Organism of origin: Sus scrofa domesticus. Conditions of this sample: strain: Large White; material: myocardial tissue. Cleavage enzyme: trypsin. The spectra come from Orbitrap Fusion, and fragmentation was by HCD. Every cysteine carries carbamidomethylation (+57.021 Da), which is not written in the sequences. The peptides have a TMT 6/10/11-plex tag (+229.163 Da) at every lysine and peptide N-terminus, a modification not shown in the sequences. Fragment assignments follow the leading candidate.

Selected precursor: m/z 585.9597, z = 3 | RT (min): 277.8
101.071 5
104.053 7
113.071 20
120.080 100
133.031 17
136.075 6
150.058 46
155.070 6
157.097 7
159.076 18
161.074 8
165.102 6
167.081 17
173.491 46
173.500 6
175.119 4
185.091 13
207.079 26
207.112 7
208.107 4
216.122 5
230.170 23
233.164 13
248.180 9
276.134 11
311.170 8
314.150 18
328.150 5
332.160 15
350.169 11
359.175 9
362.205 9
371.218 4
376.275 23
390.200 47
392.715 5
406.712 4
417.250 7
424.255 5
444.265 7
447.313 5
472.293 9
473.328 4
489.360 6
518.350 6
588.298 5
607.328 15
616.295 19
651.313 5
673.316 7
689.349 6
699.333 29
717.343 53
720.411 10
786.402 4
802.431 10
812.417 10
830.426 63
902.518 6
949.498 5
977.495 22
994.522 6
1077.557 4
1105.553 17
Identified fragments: y1 (150.058); y2 (207.079); y6 (651.313); b1 (390.200); b3 (616.295); b4 (717.343); b5 (830.426); b6 (977.495); b7 (1105.553); b4-18 (699.333); b5-18 (812.417); a1 (362.205); a3 (588.298); a4 (689.349); a5 (802.431); a6 (949.498); a7 (1077.557); PS-28 internal (157.097); PS-18 internal (167.081); PS internal (185.091); FQ internal (276.134); PSF-18 internal (314.150); PET internal (328.150); PSF internal (332.160); Q immonium (101.071); M immonium (104.053); F immonium (120.080); whole tag (230.170)
Proposed sequence: CPETLFQPSFIGM (0.99)
Molecular formula: C77[13C]4H123N16[15N]O22S2; Calculated monoisotopic mass: 1754.8575 Da; Precursor mass error: -0.1 ppm; Explained intensity: 64%; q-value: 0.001; Precursor neutral mass: 1754.857 Da